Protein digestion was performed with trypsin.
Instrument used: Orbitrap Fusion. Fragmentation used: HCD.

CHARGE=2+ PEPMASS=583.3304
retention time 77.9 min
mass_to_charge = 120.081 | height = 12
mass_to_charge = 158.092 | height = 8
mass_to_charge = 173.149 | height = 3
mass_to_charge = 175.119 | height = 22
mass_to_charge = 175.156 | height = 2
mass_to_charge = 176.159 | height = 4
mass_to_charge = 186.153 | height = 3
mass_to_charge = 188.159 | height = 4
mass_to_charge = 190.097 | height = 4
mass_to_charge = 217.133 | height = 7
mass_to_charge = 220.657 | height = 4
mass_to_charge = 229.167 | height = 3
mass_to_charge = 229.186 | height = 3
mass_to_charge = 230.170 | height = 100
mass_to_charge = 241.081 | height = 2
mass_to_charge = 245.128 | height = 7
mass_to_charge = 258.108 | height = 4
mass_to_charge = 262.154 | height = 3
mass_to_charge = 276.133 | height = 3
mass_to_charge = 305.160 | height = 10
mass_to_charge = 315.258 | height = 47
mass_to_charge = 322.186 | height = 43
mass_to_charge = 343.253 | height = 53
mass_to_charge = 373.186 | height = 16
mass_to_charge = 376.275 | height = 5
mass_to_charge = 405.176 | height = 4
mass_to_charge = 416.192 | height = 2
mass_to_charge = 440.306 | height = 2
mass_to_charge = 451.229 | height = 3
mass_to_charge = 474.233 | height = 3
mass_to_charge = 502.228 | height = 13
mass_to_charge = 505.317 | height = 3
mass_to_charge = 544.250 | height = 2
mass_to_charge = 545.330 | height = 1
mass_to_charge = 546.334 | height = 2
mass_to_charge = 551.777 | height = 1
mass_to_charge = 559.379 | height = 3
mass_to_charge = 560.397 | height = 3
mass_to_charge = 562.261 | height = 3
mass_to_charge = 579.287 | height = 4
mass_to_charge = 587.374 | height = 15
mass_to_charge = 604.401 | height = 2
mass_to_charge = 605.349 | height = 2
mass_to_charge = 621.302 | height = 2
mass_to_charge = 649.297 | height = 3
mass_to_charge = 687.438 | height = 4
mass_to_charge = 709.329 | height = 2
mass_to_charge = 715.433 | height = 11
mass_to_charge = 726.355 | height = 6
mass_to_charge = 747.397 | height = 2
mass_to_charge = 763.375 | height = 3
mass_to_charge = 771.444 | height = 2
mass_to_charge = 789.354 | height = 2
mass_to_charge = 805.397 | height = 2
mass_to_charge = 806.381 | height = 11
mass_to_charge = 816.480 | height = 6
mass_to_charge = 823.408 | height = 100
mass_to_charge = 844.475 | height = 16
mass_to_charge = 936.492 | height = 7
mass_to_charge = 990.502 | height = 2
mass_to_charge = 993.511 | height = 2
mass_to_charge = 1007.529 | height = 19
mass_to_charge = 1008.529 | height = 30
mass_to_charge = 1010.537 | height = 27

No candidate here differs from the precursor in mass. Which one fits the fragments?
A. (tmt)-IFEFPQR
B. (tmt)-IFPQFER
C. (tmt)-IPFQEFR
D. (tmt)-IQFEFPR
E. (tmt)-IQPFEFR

(C)
How many b and y ions does each candidate match? 3 for A, 7 for B, 11 for C, 3 for D and 7 for E.

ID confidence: confident
Assigned peaks:
imm F 120.081
y1-NH3 158.092
y1 175.119
int. PF-CO 217.133
cleaved tag 230.170
int. PF 245.128
int. QE 258.108
int. FQ 276.133
y2-NH3 305.160
a1 315.258
y2 322.186
b1 343.253
int. PFQ 373.186
int. FQE 405.176
b2 440.306
y3 451.229
int. PFQE 502.228
a3 559.379
y4-NH3 562.261
y4 579.287
b3 587.374
int. PFQEF 649.297
a4 687.438
y5-NH3 709.329
b4 715.433
y5 726.355
y6-H2O 805.397
y6-NH3 806.381
a5 816.480
y6 823.408
b5 844.475